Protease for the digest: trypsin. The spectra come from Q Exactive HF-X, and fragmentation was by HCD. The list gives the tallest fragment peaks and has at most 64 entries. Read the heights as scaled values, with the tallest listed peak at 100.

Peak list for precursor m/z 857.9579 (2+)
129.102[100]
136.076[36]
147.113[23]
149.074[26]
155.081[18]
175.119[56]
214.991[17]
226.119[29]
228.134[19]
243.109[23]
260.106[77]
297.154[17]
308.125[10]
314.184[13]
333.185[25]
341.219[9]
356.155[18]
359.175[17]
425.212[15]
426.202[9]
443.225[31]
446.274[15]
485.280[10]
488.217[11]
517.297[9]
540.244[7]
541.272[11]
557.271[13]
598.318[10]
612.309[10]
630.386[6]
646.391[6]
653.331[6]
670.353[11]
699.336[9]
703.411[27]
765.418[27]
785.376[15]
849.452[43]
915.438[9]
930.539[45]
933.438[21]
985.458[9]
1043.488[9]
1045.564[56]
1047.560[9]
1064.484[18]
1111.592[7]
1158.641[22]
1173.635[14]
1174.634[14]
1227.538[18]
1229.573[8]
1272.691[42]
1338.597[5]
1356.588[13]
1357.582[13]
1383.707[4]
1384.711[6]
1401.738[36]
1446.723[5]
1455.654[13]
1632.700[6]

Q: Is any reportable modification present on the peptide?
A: Nope.

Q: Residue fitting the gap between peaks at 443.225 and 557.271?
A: Subtraction gives 114.046, which matches the residue mass of asparagine (N) (114.043).

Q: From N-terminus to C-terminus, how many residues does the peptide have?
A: Peptide length = 16 residues.

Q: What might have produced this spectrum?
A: ANKENLDLNGSILSAR
Confidence: very strong, 99%
Other candidates: -

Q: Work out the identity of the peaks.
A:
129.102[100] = none
136.076[36] = none
147.113[23] = none
149.074[26] = none
155.081[18] = none
175.119[56] = y1
214.991[17] = none
226.119[29] = none
228.134[19] = int NL
243.109[23] = none
260.106[77] = none
297.154[17] = b3-NH3
308.125[10] = none
314.184[13] = b3
333.185[25] = y3
341.219[9] = none
356.155[18] = none
359.175[17] = none
425.212[15] = b4-H2O
426.202[9] = b4-NH3
443.225[31] = b4
446.274[15] = y4
485.280[10] = none
488.217[11] = none
517.297[9] = none
540.244[7] = b5-NH3
541.272[11] = none
557.271[13] = b5
598.318[10] = none
612.309[10] = none
630.386[6] = none
646.391[6] = y6
653.331[6] = b6-NH3
670.353[11] = b6
699.336[9] = none
703.411[27] = y7
765.418[27] = y14(2+)
785.376[15] = b7
849.452[43] = precursor-NH3(2+)
915.438[9] = none
930.539[45] = y9
933.438[21] = none
985.458[9] = none
1043.488[9] = none
1045.564[56] = y10
1047.560[9] = none
1064.484[18] = none
1111.592[7] = none
1158.641[22] = y11
1173.635[14] = none
1174.634[14] = none
1227.538[18] = none
1229.573[8] = none
1272.691[42] = y12
1338.597[5] = none
1356.588[13] = none
1357.582[13] = none
1383.707[4] = y13-H2O
1384.711[6] = y13-NH3
1401.738[36] = y13
1446.723[5] = none
1455.654[13] = none
1632.700[6] = none

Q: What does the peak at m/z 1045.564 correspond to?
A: mz=1045.564; ion=y10; description=the last 10 residues (DLNGSILSAR), charge 1+